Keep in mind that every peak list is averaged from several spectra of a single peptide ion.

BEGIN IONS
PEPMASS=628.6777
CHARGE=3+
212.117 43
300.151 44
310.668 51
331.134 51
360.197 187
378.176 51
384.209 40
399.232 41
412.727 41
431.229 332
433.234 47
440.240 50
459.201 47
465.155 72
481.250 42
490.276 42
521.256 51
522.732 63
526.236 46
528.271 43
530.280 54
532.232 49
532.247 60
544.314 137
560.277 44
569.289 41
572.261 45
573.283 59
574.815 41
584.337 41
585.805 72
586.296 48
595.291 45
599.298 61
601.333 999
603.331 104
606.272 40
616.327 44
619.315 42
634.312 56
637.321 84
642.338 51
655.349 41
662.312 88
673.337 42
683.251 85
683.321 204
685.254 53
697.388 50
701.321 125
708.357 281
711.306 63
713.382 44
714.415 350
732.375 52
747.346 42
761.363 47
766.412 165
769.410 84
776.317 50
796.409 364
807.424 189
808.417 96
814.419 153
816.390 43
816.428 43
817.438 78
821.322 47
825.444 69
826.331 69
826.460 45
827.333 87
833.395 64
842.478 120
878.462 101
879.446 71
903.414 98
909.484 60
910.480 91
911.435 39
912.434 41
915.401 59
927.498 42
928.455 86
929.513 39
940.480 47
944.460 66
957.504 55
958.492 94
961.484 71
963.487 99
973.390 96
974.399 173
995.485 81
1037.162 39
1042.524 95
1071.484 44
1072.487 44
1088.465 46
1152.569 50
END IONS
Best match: EISKDQILDQLGLAGAGR (prob. 0.99)
Calculated monoisotopic mass: 1883.0112 Da
Stretches of unproven order: E1-D5, G15-R18
Annotated peaks: 360.197 = y4 | 431.229 = y5 | 440.240 = b4-H2O | 544.314 = y6 | 573.283 = b5 | 585.805 = b10(2+) | 601.333 = y7 | 642.338 = b11(2+) | 673.337 = a6 | 683.321 = b6-H2O | 697.388 = y8-NH3 | 701.321 = b6 | 714.415 = y8 | 769.410 = y15-NH3(2+) | 796.409 = b7-H2O | 814.419 = b7 | 825.444 = y9-NH3 | 826.460 = y9-NH3 iso1 | 842.478 = y9 | 909.484 = b8-H2O | 910.480 = b8-NH3 | 927.498 = b8 | 940.480 = y10-NH3 | 957.504 = y10 | 1042.524 = b9 | 1152.569 = b10-H2O

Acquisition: Origin (species): Zea mays. The technique used to fragment the peptides was CID.